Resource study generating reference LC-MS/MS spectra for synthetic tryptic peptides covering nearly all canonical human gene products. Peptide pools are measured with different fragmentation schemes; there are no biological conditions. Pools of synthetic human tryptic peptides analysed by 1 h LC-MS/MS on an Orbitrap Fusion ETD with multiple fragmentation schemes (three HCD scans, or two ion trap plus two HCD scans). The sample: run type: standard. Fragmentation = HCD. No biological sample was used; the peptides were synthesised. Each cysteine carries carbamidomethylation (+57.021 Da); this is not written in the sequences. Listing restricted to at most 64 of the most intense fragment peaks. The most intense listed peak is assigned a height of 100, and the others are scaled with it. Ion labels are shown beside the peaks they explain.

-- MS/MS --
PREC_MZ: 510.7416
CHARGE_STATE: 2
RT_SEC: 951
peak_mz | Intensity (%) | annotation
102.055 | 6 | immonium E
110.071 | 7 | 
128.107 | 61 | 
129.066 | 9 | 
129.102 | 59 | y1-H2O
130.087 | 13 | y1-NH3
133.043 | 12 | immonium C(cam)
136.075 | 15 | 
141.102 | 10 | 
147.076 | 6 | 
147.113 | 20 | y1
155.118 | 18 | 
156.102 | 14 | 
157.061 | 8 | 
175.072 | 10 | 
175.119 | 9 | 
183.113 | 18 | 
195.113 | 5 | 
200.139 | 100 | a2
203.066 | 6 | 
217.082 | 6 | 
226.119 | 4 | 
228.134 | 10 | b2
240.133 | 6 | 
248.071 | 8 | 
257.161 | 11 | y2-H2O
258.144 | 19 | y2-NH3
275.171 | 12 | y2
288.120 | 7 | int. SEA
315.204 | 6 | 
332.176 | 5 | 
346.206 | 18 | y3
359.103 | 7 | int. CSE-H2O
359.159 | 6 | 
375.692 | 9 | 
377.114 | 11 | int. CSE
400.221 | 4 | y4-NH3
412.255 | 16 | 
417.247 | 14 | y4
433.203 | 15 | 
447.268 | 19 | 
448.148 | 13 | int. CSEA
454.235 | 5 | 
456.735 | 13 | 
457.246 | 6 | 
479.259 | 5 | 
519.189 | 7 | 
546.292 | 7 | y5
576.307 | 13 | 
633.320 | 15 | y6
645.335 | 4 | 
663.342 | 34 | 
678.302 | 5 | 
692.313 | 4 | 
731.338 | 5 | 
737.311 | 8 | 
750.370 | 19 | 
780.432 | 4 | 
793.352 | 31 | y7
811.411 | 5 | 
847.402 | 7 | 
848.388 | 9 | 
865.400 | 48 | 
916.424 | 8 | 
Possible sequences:
  NICSEAAQK (prob. 99%)
Elemental formula: C40H69N13O16S
Mass error: -1.9 ppm
Share of listed intensity explained: 44%
Backbone bonds with an ion: 7 of 8
Observed mass: 1019.469 Da